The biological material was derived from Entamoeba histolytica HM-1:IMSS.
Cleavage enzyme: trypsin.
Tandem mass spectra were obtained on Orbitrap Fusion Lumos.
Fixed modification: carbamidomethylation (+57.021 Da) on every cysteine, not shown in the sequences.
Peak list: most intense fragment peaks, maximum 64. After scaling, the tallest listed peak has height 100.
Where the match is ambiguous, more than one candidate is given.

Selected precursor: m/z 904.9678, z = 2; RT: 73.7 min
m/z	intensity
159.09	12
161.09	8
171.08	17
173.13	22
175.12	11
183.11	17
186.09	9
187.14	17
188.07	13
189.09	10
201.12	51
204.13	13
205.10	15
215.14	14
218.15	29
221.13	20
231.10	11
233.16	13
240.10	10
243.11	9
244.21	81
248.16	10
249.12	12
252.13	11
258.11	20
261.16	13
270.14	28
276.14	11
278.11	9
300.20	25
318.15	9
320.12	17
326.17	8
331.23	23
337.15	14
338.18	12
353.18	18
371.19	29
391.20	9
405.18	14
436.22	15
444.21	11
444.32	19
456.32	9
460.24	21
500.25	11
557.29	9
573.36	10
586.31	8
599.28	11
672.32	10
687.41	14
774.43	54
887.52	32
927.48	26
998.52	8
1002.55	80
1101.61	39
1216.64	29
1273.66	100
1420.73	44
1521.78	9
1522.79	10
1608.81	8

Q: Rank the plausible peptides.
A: LSSTFGDVDISNELLAK
Match confidence: 0.99
Also possible: none

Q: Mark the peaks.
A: y12 at 1273.66; y9 at 1002.55; y7 at 774.43; b2 at 201.12; y13 at 1420.73; y10 at 1101.61; y8 at 887.52; y11 at 1216.64; b4-H2O at 371.19; y2 at 218.15; b3-H2O at 270.14; y3 at 331.23; a2 at 173.13; TF-CO internal at 221.13; y4 at 444.32; ST-H2O internal at 171.08; b2-H2O at 183.11; FGD internal at 320.12; FG internal at 205.10; y6 at 687.41; TF internal at 249.12; ISNE internal at 444.21; y5 at 573.36; ST internal at 189.09; y14 isotope at 1522.79; y14 at 1521.78; y15 at 1608.81; ST-CO internal at 161.09

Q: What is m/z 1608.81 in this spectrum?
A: m/z: 1608.81 | Ion: y15 | Description: the last 15 residues (STFGDVDISNELLAK), charge 1+